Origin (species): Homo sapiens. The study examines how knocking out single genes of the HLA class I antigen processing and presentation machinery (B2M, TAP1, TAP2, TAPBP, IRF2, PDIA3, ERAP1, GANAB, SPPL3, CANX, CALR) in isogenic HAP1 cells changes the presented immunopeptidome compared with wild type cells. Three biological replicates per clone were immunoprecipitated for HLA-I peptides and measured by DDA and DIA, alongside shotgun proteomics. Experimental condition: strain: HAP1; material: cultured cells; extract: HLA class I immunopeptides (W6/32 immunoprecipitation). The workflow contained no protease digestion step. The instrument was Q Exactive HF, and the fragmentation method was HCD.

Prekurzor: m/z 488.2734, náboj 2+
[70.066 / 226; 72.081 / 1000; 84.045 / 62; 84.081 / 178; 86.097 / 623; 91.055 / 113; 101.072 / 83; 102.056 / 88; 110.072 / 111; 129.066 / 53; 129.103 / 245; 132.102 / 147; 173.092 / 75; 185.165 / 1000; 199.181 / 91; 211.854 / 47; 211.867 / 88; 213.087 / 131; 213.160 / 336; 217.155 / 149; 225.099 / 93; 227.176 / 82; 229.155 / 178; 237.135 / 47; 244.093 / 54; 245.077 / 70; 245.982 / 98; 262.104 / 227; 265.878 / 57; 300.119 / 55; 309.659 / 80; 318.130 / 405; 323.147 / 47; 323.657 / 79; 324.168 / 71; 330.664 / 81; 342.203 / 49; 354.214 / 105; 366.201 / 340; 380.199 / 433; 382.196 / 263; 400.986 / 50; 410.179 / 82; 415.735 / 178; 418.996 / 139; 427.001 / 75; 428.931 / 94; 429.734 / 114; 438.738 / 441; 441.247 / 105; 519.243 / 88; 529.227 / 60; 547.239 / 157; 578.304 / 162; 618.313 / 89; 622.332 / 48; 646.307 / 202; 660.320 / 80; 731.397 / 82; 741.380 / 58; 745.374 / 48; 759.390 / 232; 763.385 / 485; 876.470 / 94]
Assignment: VLGQHSHVV - almost certain, 99%
Theoretical neutral mass: 974.5298 Da
Precursor mass error: +2.5 ppm
Intensity explained: 58%
Cleavages seen: 7 of 8
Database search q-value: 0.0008
Protein: Wee1-like protein kinase (WEE1, P30291)
Location: 352-360
Order taken from the database: G3-Q4
What each peak is:
[70.066 / 226 "?"; 72.081 / 1000 "V immonium"; 84.045 / 62 "Q-NH3 immonium"; 84.081 / 178 "?"; 86.097 / 623 "L/I immonium"; 91.055 / 113 "?"; 101.072 / 83 "Q immonium"; 102.056 / 88 "?"; 110.072 / 111 "H immonium"; 129.066 / 53 "?"; 129.103 / 245 "?"; 132.102 / 147 "?"; 173.092 / 75 "?"; 185.165 / 1000 "a2"; 199.181 / 91 "?"; 211.854 / 47 "?"; 211.867 / 88 "?"; 213.087 / 131 "?"; 213.160 / 336 "b2"; 217.155 / 149 "y2"; 225.099 / 93 "internal-HS"; 227.176 / 82 "?"; 229.155 / 178 "?"; 237.135 / 47 "internal-HV"; 244.093 / 54 "?"; 245.077 / 70 "?"; 245.982 / 98 "?"; 262.104 / 227 "?"; 265.878 / 57 "?"; 300.119 / 55 "?"; 309.659 / 80 "?"; 318.130 / 405 "?"; 323.147 / 47 "internal-GQH"; 323.657 / 79 "?"; 324.168 / 71 "internal-SHV"; 330.664 / 81 "?"; 342.203 / 49 "?"; 354.214 / 105 "y3"; 366.201 / 340 "?"; 380.199 / 433 "b7^2+"; 382.196 / 263 "y7^2+"; 400.986 / 50 "?"; 410.179 / 82 "internal-GQHS"; 415.735 / 178 "?"; 418.996 / 139 "?"; 427.001 / 75 "?"; 428.931 / 94 "?"; 429.734 / 114 "b8^2+"; 438.738 / 441 "y8^2+"; 441.247 / 105 "y4"; 519.243 / 88 "?"; 529.227 / 60 "?"; 547.239 / 157 "?"; 578.304 / 162 "y5"; 618.313 / 89 "?"; 622.332 / 48 "b6"; 646.307 / 202 "?"; 660.320 / 80 "?"; 731.397 / 82 "a7"; 741.380 / 58 "b7-H2O"; 745.374 / 48 "y7-H2O"; 759.390 / 232 "b7"; 763.385 / 485 "y7"; 876.470 / 94 "y8"]